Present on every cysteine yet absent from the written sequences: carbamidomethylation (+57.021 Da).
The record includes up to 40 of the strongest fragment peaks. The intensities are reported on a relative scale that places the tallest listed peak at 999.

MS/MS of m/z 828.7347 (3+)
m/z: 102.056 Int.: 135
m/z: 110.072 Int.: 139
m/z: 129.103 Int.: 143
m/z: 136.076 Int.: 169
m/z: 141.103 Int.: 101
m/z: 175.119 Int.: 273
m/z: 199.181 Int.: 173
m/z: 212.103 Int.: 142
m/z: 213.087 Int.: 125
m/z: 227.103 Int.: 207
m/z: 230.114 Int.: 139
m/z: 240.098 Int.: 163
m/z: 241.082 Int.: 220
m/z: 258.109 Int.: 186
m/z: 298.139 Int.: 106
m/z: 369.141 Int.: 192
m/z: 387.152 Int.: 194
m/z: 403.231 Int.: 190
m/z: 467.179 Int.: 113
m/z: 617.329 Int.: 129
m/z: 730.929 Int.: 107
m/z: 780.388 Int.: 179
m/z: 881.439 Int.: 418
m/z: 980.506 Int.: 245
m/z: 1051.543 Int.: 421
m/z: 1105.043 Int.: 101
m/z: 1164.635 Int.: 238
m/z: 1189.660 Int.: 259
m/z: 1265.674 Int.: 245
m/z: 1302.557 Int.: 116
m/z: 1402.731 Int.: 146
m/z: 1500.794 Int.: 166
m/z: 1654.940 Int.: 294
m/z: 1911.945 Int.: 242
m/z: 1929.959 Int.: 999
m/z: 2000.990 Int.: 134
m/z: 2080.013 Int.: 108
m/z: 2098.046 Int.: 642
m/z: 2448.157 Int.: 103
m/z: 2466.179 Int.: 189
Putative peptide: QEEPAPEATEHTLAVTYVDLDR, firm, 99%
Mods: none
Formula: C107H166N28O40
Intensity explained: 78%
Bond coverage: 14 of 21
Source protein: Chaperone protein DnaJ, putative (30J2.30, Q585V4)
Position in protein: 354-375
Species: Trypanosoma brucei
Precursor neutral mass: 2483.182 Da
Matched peaks: y1 at 175.119; y3 at 403.231; y5 at 617.329; y6 at 780.388; y7 at 881.439; y8 at 980.506; y9 at 1051.543; y10 at 1164.635; y11 at 1265.674; y12 at 1402.731; y17 at 1929.959; y18 at 2000.990; y19 at 2098.046; b2 at 258.109; b3 at 387.152; y17-H2O at 1911.945; y20-H2O^2+ at 1105.043; b2-H2O at 240.098; b2-NH3 at 241.082; b3-H2O at 369.141; b4-NH3 at 467.179; b12-H2O at 1302.557; a2 at 230.114; int(EP) at 227.103; int(EPA) at 298.139; E immonium at 102.056; H immonium at 110.072; Y immonium at 136.076

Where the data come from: The sample was sourced from Trypanosoma brucei. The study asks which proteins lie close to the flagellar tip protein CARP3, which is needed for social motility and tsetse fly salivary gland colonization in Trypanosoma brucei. Proteins were digested with trypsin. Instrument | Q Exactive. Peaks come from MaxQuant's processed lists, in which most multiply charged fragments are given as 1+.